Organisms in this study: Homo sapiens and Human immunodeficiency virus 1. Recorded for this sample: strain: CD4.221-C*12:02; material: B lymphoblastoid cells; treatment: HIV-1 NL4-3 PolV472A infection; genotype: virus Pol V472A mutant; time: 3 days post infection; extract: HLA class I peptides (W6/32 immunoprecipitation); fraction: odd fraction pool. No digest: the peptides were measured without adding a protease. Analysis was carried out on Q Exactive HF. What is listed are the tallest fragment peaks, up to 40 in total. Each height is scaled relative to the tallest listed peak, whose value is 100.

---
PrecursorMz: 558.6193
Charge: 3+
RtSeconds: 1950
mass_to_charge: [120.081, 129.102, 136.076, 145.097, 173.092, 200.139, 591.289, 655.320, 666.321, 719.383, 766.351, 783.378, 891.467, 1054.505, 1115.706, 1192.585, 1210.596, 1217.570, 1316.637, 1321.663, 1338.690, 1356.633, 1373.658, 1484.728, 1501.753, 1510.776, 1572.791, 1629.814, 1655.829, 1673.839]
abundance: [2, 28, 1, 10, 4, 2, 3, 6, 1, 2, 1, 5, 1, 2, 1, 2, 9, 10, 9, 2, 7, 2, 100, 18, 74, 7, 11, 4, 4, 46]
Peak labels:
y5 655.32
y6 783.38
y8 1054.51
y9 1217.57
y10 1316.64
y11 1373.66
y12 1501.75
y13 1572.79
b2 173.09
b8 891.47
y6-NH3 766.35
y11-NH3 1356.63
y12-NH3 1484.73
a2 145.10
precursor 1673.84
int(AK) 200.14
immonium Y 136.08
Interpretation: TAKGVYRDQPYGRY
ID confidence: 0.99
Elemental formula: C75H112N22O22
Calculated monoisotopic mass: 1672.8322 Da
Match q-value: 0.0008
Protein: KH domain-containing, RNA-binding, signal transduction-associated protein 3 (KHDRBS3, O75525)
Organism: Homo sapiens
Measured neutral mass: 1672.836 Da